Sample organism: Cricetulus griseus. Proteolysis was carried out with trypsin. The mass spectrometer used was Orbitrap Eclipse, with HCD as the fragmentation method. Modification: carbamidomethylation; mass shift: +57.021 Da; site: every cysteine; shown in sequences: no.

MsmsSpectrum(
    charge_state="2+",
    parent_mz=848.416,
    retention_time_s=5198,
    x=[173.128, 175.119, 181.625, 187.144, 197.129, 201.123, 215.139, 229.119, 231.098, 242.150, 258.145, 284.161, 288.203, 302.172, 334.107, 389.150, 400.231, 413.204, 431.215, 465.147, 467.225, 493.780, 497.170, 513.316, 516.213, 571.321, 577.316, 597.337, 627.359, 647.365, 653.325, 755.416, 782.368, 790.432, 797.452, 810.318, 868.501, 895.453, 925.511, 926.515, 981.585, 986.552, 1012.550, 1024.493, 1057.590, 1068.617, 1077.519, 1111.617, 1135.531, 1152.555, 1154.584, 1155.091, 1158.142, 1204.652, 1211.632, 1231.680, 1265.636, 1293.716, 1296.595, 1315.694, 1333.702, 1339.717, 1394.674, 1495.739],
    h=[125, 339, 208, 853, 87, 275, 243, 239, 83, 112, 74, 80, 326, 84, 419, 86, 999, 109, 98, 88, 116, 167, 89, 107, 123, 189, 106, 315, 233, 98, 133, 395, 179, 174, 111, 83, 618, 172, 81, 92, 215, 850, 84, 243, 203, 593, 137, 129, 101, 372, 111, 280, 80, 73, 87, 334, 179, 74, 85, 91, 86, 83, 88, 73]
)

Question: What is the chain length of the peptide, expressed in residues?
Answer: The peptide has 14 residues.

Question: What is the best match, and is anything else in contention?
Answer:
#1 MSDMYSILQNIPQR 0.99

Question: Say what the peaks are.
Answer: y1 (175.119), b3 (334.107), y3 (400.231), b4 (465.147), int(SDMY) (497.170), y4 (513.316), y5 (627.359), y6 (755.416), b7-H2O (810.318), y7 (868.501), y8 (981.585), y9 (1068.617), y10 (1231.680), b11 (1296.595)
Further peaks fit a co-eluting peptide: TLSGFSSTSVLPHTGYIYHSDIVQSLPPDLR, charge 4, m/z 847.69; its peaks: b2 (215.139), y2 (288.203), b3 (302.172), y5 (597.337), y7 (797.452), y8 (925.511), y12 (1339.717)